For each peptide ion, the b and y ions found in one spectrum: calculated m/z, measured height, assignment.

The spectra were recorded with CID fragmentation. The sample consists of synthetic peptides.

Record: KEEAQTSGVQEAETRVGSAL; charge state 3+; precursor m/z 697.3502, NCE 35
822.89 Th / 1.00 (b15²⁺)
979.97 Th / 0.82 (b19²⁺)
872.43 Th / 0.66 (b16²⁺)
900.94 Th / 0.50 (b17²⁺)
944.46 Th / 0.37 (b18²⁺)
981.47 Th / 0.35 (y19²⁺)
258.14 Th / 0.25 (b2)
446.26 Th / 0.24 (y5)
629.80 Th / 0.23 (b12²⁺)
630.33 Th / 0.23 (y12²⁺)
832.45 Th / 0.16 (y8)
594.28 Th / 0.14 (b11²⁺)
744.84 Th / 0.12 (b14²⁺)
703.41 Th / 0.12 (y7)
602.36 Th / 0.12 (y6)
903.49 Th / 0.08 (y9)
930.45 Th / 0.07 (b9)
347.19 Th / 0.06 (y4)
586.28 Th / 0.06 (b5)
658.84 Th / 0.05 (y13²⁺)
580.80 Th / 0.05 (y11²⁺)
687.33 Th / 0.05 (b6)
916.95 Th / 0.04 (y18²⁺)
458.22 Th / 0.03 (b4)
1032.53 Th / 0.03 (y10)
465.73 Th / 0.03 (b9²⁺)
752.88 Th / 0.03 (y15²⁺)
831.38 Th / 0.03 (b8)
774.36 Th / 0.02 (b7)
1058.51 Th / 0.02 (b10)
290.17 Th / 0.02 (y3)
529.76 Th / 0.02 (b10²⁺)
452.25 Th / 0.02 (y9²⁺)
203.14 Th / 0.02 (y2)
816.91 Th / 0.02 (y16²⁺)
416.20 Th / 0.02 (b8²⁺)
416.73 Th / 0.02 (y8²⁺)
702.36 Th / 0.02 (y14²⁺)
387.19 Th / 0.01 (b3)
1187.55 Th / 0.01 (b11)
852.43 Th / 0.01 (y17²⁺)
301.68 Th / 0.01 (y6²⁺)
1160.59 Th / 0.01 (y11)
1258.59 Th / 0.01 (b12)
1259.66 Th / 0.01 (y12)
344.17 Th / 0.01 (b6²⁺)
352.21 Th / 0.01 (y7²⁺)
1387.63 Th / 0.01 (b13)

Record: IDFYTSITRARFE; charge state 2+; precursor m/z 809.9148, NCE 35
695.86 Th / 1.00 (y11²⁺)
662.85 Th / 0.06 (b11²⁺)
549.28 Th / 0.04 (b9²⁺)
522.27 Th / 0.02 (y4)
779.42 Th / 0.02 (y6)
622.33 Th / 0.02 (y10²⁺)
736.39 Th / 0.02 (b12²⁺)
678.37 Th / 0.02 (y5)
753.37 Th / 0.02 (y12²⁺)
1097.56 Th / 0.01 (b9)
727.33 Th / 0.01 (b6)
376.19 Th / 0.01 (b3)
1080.58 Th / 0.01 (y9)
540.79 Th / 0.01 (y9²⁺)
451.23 Th / 0.01 (y3)
295.13 Th / 0.01 (y2)
490.27 Th / 0.01 (y8²⁺)
1168.60 Th / 0.01 (b10)
979.53 Th / 0.01 (y8)
640.30 Th / 0.01 (b5)
539.25 Th / 0.01 (b4)
941.46 Th / 0.01 (b8)
892.50 Th / 0.01 (y7)
1324.70 Th / 0.01 (b11)
1243.64 Th / 0.01 (y10)
446.75 Th / 0.01 (y7²⁺)
390.21 Th / 0.01 (y6²⁺)
840.41 Th / 0.01 (b7)
229.12 Th / 0.01 (b2)
1471.77 Th / 0.01 (b12)
1390.71 Th / 0.01 (y11)
1505.74 Th / 0.01 (y12)

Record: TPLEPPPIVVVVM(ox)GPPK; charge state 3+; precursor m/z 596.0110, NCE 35
644.34 Th / 1.00 (y6)
341.22 Th / 0.89 (y3)
398.24 Th / 0.66 (y4)
743.41 Th / 0.61 (y7)
845.48 Th / 0.42 (b8)
545.28 Th / 0.41 (y5)
944.55 Th / 0.40 (b9)
199.11 Th / 0.39 (b2)
842.48 Th / 0.32 (y8)
421.74 Th / 0.29 (y8²⁺)
1043.61 Th / 0.27 (b10)
471.28 Th / 0.25 (y9²⁺)
732.39 Th / 0.23 (b7)
244.17 Th / 0.20 (y2)
372.21 Th / 0.16 (y7²⁺)
794.46 Th / 0.16 (y15²⁺)
673.40 Th / 0.15 (y13²⁺)
441.23 Th / 0.15 (b4)
576.35 Th / 0.13 (y11²⁺)
635.34 Th / 0.11 (b6)
1151.69 Th / 0.09 (y11)
1142.68 Th / 0.09 (b11)
538.29 Th / 0.08 (b5)
941.55 Th / 0.04 (y9)
312.19 Th / 0.04 (b3)
1054.63 Th / 0.03 (y10)
171.11 Th / 0.03 (y3²⁺)
273.14 Th / 0.02 (y5²⁺)
1241.75 Th / 0.01 (b12)
1248.74 Th / 0.01 (y12)
1388.79 Th / 0.01 (b13)

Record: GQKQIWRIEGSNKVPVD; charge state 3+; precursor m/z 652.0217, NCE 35
812.95 Th / 1.00 (b14²⁺)
607.33 Th / 0.27 (y11²⁺)
820.94 Th / 0.27 (y14²⁺)
330.17 Th / 0.22 (y3)
598.83 Th / 0.20 (b10²⁺)
763.42 Th / 0.17 (b13²⁺)
756.91 Th / 0.16 (y13²⁺)
700.37 Th / 0.13 (y12²⁺)
570.32 Th / 0.11 (b9²⁺)
884.99 Th / 0.10 (y15²⁺)
815.43 Th / 0.06 (y8)
555.32 Th / 0.05 (b5)
911.01 Th / 0.05 (b16²⁺)
758.40 Th / 0.05 (y7)
442.24 Th / 0.05 (b4)
449.26 Th / 0.05 (b7²⁺)
699.37 Th / 0.04 (b12²⁺)
741.40 Th / 0.04 (b6)
505.80 Th / 0.03 (b8²⁺)
557.33 Th / 0.03 (y5)
529.28 Th / 0.03 (y10²⁺)
861.48 Th / 0.03 (b15²⁺)
429.23 Th / 0.03 (y4)
944.47 Th / 0.02 (y9)
897.51 Th / 0.02 (b7)
1057.55 Th / 0.02 (y10)
233.11 Th / 0.02 (y2)
371.21 Th / 0.02 (b6²⁺)
671.37 Th / 0.01 (y6)
279.17 Th / 0.01 (y5²⁺)
314.18 Th / 0.01 (b3)
1139.63 Th / 0.01 (b9)
408.22 Th / 0.01 (y8²⁺)
379.71 Th / 0.01 (y7²⁺)
186.09 Th / 0.01 (b2)
336.19 Th / 0.01 (y6²⁺)
1213.65 Th / 0.01 (y11)
1010.59 Th / 0.01 (b8)
278.17 Th / 0.01 (b5²⁺)
1397.73 Th / 0.01 (b12)
1196.65 Th / 0.01 (b10)
1525.82 Th / 0.01 (b13)
1283.69 Th / 0.01 (b11)
1399.73 Th / 0.01 (y12)

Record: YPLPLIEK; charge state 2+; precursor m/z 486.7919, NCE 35
405.26 Th / 1.00 (y7²⁺)
599.38 Th / 0.89 (y5)
712.46 Th / 0.59 (y6)
809.51 Th / 0.29 (y7)
261.12 Th / 0.20 (b2)
356.73 Th / 0.16 (y6²⁺)
374.21 Th / 0.15 (b3)
826.47 Th / 0.06 (b7)
300.19 Th / 0.03 (y5²⁺)
697.43 Th / 0.03 (b6)
502.32 Th / 0.03 (y4)
147.11 Th / 0.02 (y1)
276.16 Th / 0.02 (y2)
389.24 Th / 0.02 (y3)
584.34 Th / 0.02 (b5)
471.26 Th / 0.01 (b4)
251.67 Th / 0.01 (y4²⁺)

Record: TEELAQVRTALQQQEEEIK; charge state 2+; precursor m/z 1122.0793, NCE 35
1340.72 Th / 1.00 (b12)
1212.66 Th / 0.83 (b11)
1099.57 Th / 0.80 (b10)
942.51 Th / 0.69 (y16²⁺)
1007.03 Th / 0.67 (y17²⁺)
1468.78 Th / 0.56 (b13)
927.49 Th / 0.46 (b8)
927.96 Th / 0.46 (b16²⁺)
1725.88 Th / 0.41 (b15)
1983.96 Th / 0.40 (b17)
1596.83 Th / 0.36 (b14)
1472.77 Th / 0.31 (y12)
1854.92 Th / 0.28 (b16)
885.97 Th / 0.28 (y15²⁺)
1316.67 Th / 0.25 (y11)
1144.58 Th / 0.20 (y9)
1031.50 Th / 0.20 (y8)
903.44 Th / 0.17 (y7)
518.28 Th / 0.17 (y4)
647.32 Th / 0.17 (y5)
1215.62 Th / 0.16 (y10)
1071.56 Th / 0.16 (y18²⁺)
1028.54 Th / 0.15 (b9)
992.48 Th / 0.15 (b17²⁺)
1571.84 Th / 0.15 (y13)
850.45 Th / 0.13 (y14²⁺)
775.38 Th / 0.12 (y6)
771.39 Th / 0.10 (b7)
1699.90 Th / 0.09 (y14)
1049.03 Th / 0.09 (b18²⁺)
798.92 Th / 0.08 (b14²⁺)
389.24 Th / 0.07 (y3)
1770.93 Th / 0.06 (y15)
544.26 Th / 0.06 (b5)
672.32 Th / 0.06 (b6)
786.42 Th / 0.06 (y13²⁺)
473.22 Th / 0.06 (b4)
360.14 Th / 0.06 (b3)
863.44 Th / 0.05 (b15²⁺)
736.89 Th / 0.05 (y12²⁺)
734.89 Th / 0.04 (b13²⁺)
1884.02 Th / 0.02 (y16)
608.31 Th / 0.01 (y10²⁺)
550.29 Th / 0.01 (b10²⁺)
606.83 Th / 0.01 (b11²⁺)

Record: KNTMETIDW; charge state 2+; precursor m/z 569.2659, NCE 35
818.41 Th / 1.00 (b7)
933.43 Th / 0.75 (b8)
320.12 Th / 0.66 (y2)
604.28 Th / 0.31 (b5)
534.26 Th / 0.27 (y4)
205.10 Th / 0.21 (y1)
663.30 Th / 0.12 (y5)
705.32 Th / 0.11 (b6)
475.23 Th / 0.10 (b4)
433.21 Th / 0.06 (y3)
467.22 Th / 0.04 (b8²⁺)
794.34 Th / 0.03 (y6)
243.15 Th / 0.03 (b2)
895.39 Th / 0.02 (y7)
344.19 Th / 0.02 (b3)
409.71 Th / 0.01 (b7²⁺)
1009.43 Th / 0.01 (y8)
353.17 Th / 0.01 (b6²⁺)
238.12 Th / 0.01 (b4²⁺)

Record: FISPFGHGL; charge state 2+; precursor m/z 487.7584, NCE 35
714.36 Th / 1.00 (y7)
261.16 Th / 0.34 (b2)
627.32 Th / 0.28 (y6)
348.19 Th / 0.25 (b3)
357.68 Th / 0.12 (y7²⁺)
422.21 Th / 0.02 (b8²⁺)
843.41 Th / 0.01 (b8)
314.17 Th / 0.01 (y6²⁺)
383.20 Th / 0.01 (y4)
414.22 Th / 0.01 (y8²⁺)
530.27 Th / 0.01 (y5)
592.31 Th / 0.01 (b5)
827.44 Th / 0.01 (y8)
393.70 Th / 0.01 (b7²⁺)
189.12 Th / 0.01 (y2)
786.39 Th / 0.01 (b7)
326.18 Th / 0.01 (y3)
649.33 Th / 0.01 (b6)
445.24 Th / 0.01 (b4)
265.64 Th / 0.01 (y5²⁺)

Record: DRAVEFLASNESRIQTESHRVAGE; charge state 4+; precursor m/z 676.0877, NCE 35
900.44 Th / 1.00 (y16²⁺)
935.95 Th / 0.74 (y17²⁺)
718.35 Th / 0.58 (b6)
856.92 Th / 0.46 (y15²⁺)
735.38 Th / 0.34 (y13²⁺)
831.44 Th / 0.33 (b7)
624.30 Th / 0.32 (y17³⁺)
799.90 Th / 0.27 (y14²⁺)
571.28 Th / 0.23 (b5)
571.62 Th / 0.23 (y15³⁺)
600.63 Th / 0.22 (y16³⁺)
852.10 Th / 0.19 (b23³⁺)
902.47 Th / 0.18 (b8)
755.38 Th / 0.18 (y7)
858.94 Th / 0.15 (b15²⁺)
833.09 Th / 0.13 (b22³⁺)
973.98 Th / 0.12 (b17²⁺)
416.22 Th / 0.11 (b7²⁺)
794.91 Th / 0.11 (b14²⁺)
378.19 Th / 0.10 (y7²⁺)
668.35 Th / 0.09 (y6)
531.29 Th / 0.08 (y5)
992.50 Th / 0.07 (y18²⁺)
985.47 Th / 0.07 (y9)
776.39 Th / 0.07 (b20³⁺)
809.41 Th / 0.07 (b21³⁺)
884.42 Th / 0.07 (y8)
909.46 Th / 0.06 (b16²⁺)
711.02 Th / 0.06 (y19³⁺)
738.37 Th / 0.06 (b13²⁺)
451.74 Th / 0.06 (b8²⁺)
862.77 Th / 0.05 (y23³⁺)
613.81 Th / 0.04 (y11²⁺)
989.51 Th / 0.04 (b9)
493.24 Th / 0.04 (y9²⁺)
691.86 Th / 0.03 (y12²⁺)
1017.50 Th / 0.03 (b18²⁺)
442.24 Th / 0.03 (b4)
276.12 Th / 0.03 (y3)
787.06 Th / 0.03 (y21³⁺)
495.26 Th / 0.03 (b9²⁺)
606.64 Th / 0.03 (b16³⁺)
334.68 Th / 0.03 (y6²⁺)
533.60 Th / 0.02 (y14³⁺)
343.17 Th / 0.02 (b3)
557.27 Th / 0.02 (y10²⁺)
530.27 Th / 0.02 (b14³⁺)
552.28 Th / 0.02 (b10²⁺)
724.35 Th / 0.02 (b19³⁺)
490.59 Th / 0.02 (y13³⁺)
286.15 Th / 0.02 (b5²⁺)
359.68 Th / 0.02 (b6²⁺)
660.31 Th / 0.02 (b12²⁺)
375.19 Th / 0.01 (y4)
1066.03 Th / 0.01 (y19²⁺)
1113.53 Th / 0.01 (y10)
272.14 Th / 0.01 (b2)
1103.55 Th / 0.01 (b10)
1232.59 Th / 0.01 (b11)
329.16 Th / 0.01 (y9³⁺)
205.08 Th / 0.01 (y2)
295.48 Th / 0.01 (y8³⁺)
1226.61 Th / 0.01 (y11)
1130.55 Th / 0.01 (y20²⁺)
266.15 Th / 0.01 (y5²⁺)
678.67 Th / 0.01 (b18³⁺)
1215.60 Th / 0.01 (y22²⁺)
223.45 Th / 0.01 (y6³⁺)
252.46 Th / 0.01 (y7³⁺)
1382.71 Th / 0.01 (y12)
1319.62 Th / 0.01 (b12)
1249.13 Th / 0.01 (b22²⁺)

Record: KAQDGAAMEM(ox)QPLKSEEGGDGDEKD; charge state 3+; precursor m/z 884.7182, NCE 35
1105.46 Th / 1.00 (y21²⁺)
866.41 Th / 0.98 (b16²⁺)
1131.49 Th / 0.95 (b22²⁺)
1045.46 Th / 0.66 (b20²⁺)
563.23 Th / 0.57 (y5)
1262.53 Th / 0.49 (y24²⁺)
875.88 Th / 0.48 (y16²⁺)
738.33 Th / 0.43 (y14²⁺)
1196.01 Th / 0.34 (b23²⁺)
443.22 Th / 0.33 (b4)
1137.42 Th / 0.33 (y11)
792.30 Th / 0.32 (y8)
1073.97 Th / 0.30 (b21²⁺)
1177.50 Th / 0.29 (b11)
1162.98 Th / 0.23 (y22²⁺)
930.93 Th / 0.22 (b17²⁺)
1475.65 Th / 0.21 (y14)
921.34 Th / 0.19 (y9)
1049.44 Th / 0.19 (b10)
391.18 Th / 0.17 (y3)
678.26 Th / 0.14 (y6)
1050.39 Th / 0.12 (y10)
735.28 Th / 0.11 (y7)
802.36 Th / 0.11 (y15²⁺)
1265.51 Th / 0.10 (y12)
1387.63 Th / 0.10 (b13)
633.26 Th / 0.10 (y12²⁺)
642.32 Th / 0.09 (b7)
525.22 Th / 0.08 (b10²⁺)
987.95 Th / 0.08 (b19²⁺)
1076.95 Th / 0.08 (y20²⁺)
959.44 Th / 0.07 (b18²⁺)
1227.01 Th / 0.07 (y23²⁺)
589.25 Th / 0.05 (b11²⁺)
1005.92 Th / 0.05 (y18²⁺)
689.80 Th / 0.04 (y13²⁺)
328.20 Th / 0.04 (b3)
506.21 Th / 0.04 (y4)
694.32 Th / 0.04 (b13²⁺)
339.63 Th / 0.04 (y6²⁺)
801.88 Th / 0.03 (b15²⁺)
571.28 Th / 0.02 (b6)
1515.73 Th / 0.02 (b14)
1603.71 Th / 0.02 (y15)
262.14 Th / 0.02 (y2)
902.40 Th / 0.02 (b9)
387.18 Th / 0.02 (b8²⁺)
500.25 Th / 0.02 (b5)
1260.05 Th / 0.01 (b24²⁺)
282.12 Th / 0.01 (y5²⁺)
758.37 Th / 0.01 (b14²⁺)
1860.85 Th / 0.01 (b17)
461.18 Th / 0.01 (y9²⁺)
286.15 Th / 0.01 (b6²⁺)
1731.80 Th / 0.01 (b16)
569.21 Th / 0.01 (y11²⁺)
1378.60 Th / 0.01 (y13)
321.66 Th / 0.01 (b7²⁺)

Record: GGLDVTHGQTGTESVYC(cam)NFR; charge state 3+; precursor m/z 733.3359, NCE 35
759.32 Th / 1.00 (y5)
596.26 Th / 0.29 (y4)
945.42 Th / 0.22 (y7)
720.34 Th / 0.20 (b15²⁺)
801.87 Th / 0.17 (b16²⁺)
670.81 Th / 0.16 (b14²⁺)
627.29 Th / 0.15 (b13²⁺)
858.39 Th / 0.12 (y6)
436.23 Th / 0.08 (y3)
380.17 Th / 0.08 (y5²⁺)
985.94 Th / 0.08 (y17²⁺)
865.42 Th / 0.08 (b9)
667.30 Th / 0.06 (y11²⁺)
1012.44 Th / 0.06 (b19²⁺)
938.91 Th / 0.06 (b18²⁺)
966.46 Th / 0.05 (b10)
878.89 Th / 0.05 (y15²⁺)
1074.47 Th / 0.04 (y8)
928.42 Th / 0.04 (y16²⁺)
562.77 Th / 0.03 (b12²⁺)
616.77 Th / 0.03 (y10²⁺)
881.89 Th / 0.03 (b17²⁺)
680.34 Th / 0.03 (b7)
322.19 Th / 0.03 (y2)
588.26 Th / 0.03 (y9²⁺)
429.70 Th / 0.03 (y6²⁺)
473.22 Th / 0.03 (y7²⁺)
1124.53 Th / 0.03 (b12)
828.37 Th / 0.03 (y14²⁺)
1253.58 Th / 0.02 (b13)
1023.49 Th / 0.02 (b11)
1439.68 Th / 0.02 (b15)
442.23 Th / 0.02 (b5)
543.28 Th / 0.01 (b6)
1042.48 Th / 0.01 (y18²⁺)
537.74 Th / 0.01 (y8²⁺)
512.25 Th / 0.01 (b11²⁺)
343.16 Th / 0.01 (b4)
1175.52 Th / 0.01 (y9)
1340.61 Th / 0.01 (b14)
1232.54 Th / 0.01 (y10)
433.21 Th / 0.01 (b9²⁺)
483.74 Th / 0.01 (b10²⁺)
1070.99 Th / 0.01 (y19²⁺)
228.13 Th / 0.01 (b3)
369.18 Th / 0.01 (b8²⁺)
737.36 Th / 0.01 (b8)
1333.58 Th / 0.01 (y11)
1602.74 Th / 0.01 (b16)
1518.66 Th / 0.01 (y13)